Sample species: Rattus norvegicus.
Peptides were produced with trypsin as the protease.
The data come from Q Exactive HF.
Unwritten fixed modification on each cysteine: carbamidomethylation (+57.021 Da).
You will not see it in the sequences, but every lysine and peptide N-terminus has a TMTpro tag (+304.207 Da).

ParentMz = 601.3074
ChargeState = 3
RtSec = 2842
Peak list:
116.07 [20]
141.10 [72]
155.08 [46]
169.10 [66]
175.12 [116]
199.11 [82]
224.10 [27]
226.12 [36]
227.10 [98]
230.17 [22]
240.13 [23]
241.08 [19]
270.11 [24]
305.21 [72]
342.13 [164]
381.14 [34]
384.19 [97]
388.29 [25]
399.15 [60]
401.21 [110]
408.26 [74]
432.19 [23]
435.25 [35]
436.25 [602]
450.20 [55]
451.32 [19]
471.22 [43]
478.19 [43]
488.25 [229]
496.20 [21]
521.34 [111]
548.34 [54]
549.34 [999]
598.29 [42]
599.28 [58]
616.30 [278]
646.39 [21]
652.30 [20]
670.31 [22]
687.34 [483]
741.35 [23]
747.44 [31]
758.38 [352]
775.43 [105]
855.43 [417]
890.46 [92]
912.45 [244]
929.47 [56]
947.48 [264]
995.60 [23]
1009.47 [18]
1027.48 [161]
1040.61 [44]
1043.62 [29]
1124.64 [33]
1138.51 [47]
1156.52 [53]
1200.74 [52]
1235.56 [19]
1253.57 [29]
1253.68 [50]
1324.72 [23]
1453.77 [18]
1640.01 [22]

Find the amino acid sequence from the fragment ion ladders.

The precursor has m/z 601.3074 and charge 3+, which gives a neutral mass of 1800.900 Da.

y ladder, read from the C-terminal end, beginning with water plus a proton (19.018):
y1 175.12: +156.10 = R
y3 401.21: +226.09 = a gap, perhaps E + P
y4 488.25: +87.04 = S
y5 616.30: +128.05 = Q
y6 687.34: +71.04 = A
y7 758.38: +71.04 = A
y8 855.43: +97.05 = P
y9 912.45: +57.02 = G
y10 1027.48: +115.03 = D
y11 1156.52: +129.04 = E
y12 1253.57: +97.05 = P
Subtracting the last y ion from MH+: 548.34 = a gap, perhaps F + P, or L/I + M, after taking off the terminal +304.21

Start at 1.007 (a proton) and follow the b series from the N-terminus:
b1 436.25: +435.24 = M with the terminal +304.21
b2 549.34: +113.09 = L/I
b3 646.39: +97.05 = P
b4 775.43: +129.04 = E
b5 890.46: +115.03 = D
b6 947.48: +57.02 = G

Partial sequence: MLPEDGPAAQS(226.09 Da)R. Read L as L or I.

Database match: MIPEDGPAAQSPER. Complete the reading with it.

226.09 Da is PE, whose residues add up to 226.095.
Total: 1800.900 Da calculated, 1800.900 Da from the precursor.

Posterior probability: 99%
Annotation: 141.10 is int(PA-CO); 155.08 is int(GP); 169.10 is int(PA); 175.12 is y1; 199.11 is int(PE-CO); 226.12 is int(GPA); 227.10 is int(PE); 240.13 is int(PAA); 270.11 is int(DGP); 305.21 is tag ion; 342.13 is int(PED); 384.19 is y3-NH3; 399.15 is int(PEDG); 401.21 is y3; 408.26 is a1; 436.25 is b1; 471.22 is y4-NH3; 488.25 is y4; 496.20 is int(PEDGP); 521.34 is a2; 549.34 is b2; 598.29 is y5-H2O; 599.28 is y5-NH3; 616.30 is y5; 646.39 is b3; 670.31 is y6-NH3; 687.34 is y6; 741.35 is y7-NH3; 747.44 is a4; 758.38 is y7; 775.43 is b4; 855.43 is y8; 890.46 is b5; 912.45 is y9; 929.47 is b6-H2O; 947.48 is b6; 1009.47 is y10-H2O; 1027.48 is y10; 1138.51 is y11-H2O; 1156.52 is y11; 1235.56 is y12-H2O; 1253.57 is y12